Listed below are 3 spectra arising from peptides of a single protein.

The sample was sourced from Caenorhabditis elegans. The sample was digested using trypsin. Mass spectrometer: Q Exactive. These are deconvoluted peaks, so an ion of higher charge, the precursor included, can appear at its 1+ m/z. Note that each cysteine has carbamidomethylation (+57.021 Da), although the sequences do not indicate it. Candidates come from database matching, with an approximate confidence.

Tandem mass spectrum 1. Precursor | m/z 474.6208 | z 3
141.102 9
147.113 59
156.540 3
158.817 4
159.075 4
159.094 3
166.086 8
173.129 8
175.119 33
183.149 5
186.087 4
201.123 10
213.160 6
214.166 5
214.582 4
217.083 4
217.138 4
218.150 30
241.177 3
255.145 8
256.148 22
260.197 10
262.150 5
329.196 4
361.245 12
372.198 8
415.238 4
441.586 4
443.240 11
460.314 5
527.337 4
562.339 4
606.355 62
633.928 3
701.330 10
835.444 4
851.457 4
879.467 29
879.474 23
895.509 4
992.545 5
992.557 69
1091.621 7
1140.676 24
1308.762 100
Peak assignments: y1 (147.113), y2 (218.150), y10 (1140.676), y11^2 (606.355), y12 (1308.762), b8 (879.467), b9 (992.557), y2-NH3 (201.123), a2 (183.149), IV internal (213.160)
Likeliest peptide: IPAQDRPTIIVAK, 99%

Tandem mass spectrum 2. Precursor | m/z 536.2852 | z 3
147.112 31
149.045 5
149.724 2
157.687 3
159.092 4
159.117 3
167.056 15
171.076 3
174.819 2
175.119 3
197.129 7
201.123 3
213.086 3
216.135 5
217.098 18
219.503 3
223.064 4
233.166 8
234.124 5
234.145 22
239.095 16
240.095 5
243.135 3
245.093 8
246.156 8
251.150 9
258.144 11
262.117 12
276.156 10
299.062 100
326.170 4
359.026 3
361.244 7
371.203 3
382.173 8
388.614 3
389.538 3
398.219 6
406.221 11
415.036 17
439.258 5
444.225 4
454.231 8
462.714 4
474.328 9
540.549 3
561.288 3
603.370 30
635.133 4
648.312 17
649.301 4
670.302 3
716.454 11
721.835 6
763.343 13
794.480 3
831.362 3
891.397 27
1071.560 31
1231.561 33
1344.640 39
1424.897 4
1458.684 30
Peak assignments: y1 (147.112), y3 (361.244), y4 (474.328), y5 (603.370), y6 (716.454), b3 (371.203), b5 (648.312), b6 (763.343), b6^2 (382.173), b7 (891.397)
Likeliest peptide: VRDYNDQIELTLK, 99%

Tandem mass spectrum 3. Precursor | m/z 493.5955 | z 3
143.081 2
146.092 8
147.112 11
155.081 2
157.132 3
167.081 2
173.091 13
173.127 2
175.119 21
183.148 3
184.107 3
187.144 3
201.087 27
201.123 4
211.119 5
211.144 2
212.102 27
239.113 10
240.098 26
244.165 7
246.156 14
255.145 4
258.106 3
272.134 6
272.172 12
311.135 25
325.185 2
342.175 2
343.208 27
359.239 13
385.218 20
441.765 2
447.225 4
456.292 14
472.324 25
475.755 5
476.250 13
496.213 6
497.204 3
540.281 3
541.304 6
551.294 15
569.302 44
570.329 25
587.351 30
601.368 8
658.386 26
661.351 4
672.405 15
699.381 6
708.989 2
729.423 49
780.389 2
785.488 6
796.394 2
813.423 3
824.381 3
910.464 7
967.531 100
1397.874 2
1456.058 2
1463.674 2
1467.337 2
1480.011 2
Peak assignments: y1 (175.119), y2 (272.172), y3 (343.208), y4 (456.292), y5 (570.329), y6 (699.381), y7 (813.423), y8 (910.464), b2 (272.134), b3 (385.218), b5 (569.302), b7 (780.389), y2-NH3 (255.145), y7-NH3 (796.394), y8-NH3^2 (447.225), b3-H2O^2 (184.107), b5-H2O (551.294), a5 (541.304)
Likeliest peptide: RDIPSPNENIAPR, 99%

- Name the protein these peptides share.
  Structural maintenance of chromosomes protein 6 homolog smc-6 (smc-6, G5EG17).

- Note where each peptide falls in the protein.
  RDIPSPNENIAPR (4-16), VRDYNDQIELTLK (289-301), IPAQDRPTIIVAK (561-573).

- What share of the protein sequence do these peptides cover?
  3%, that is 39 of 1149 residues.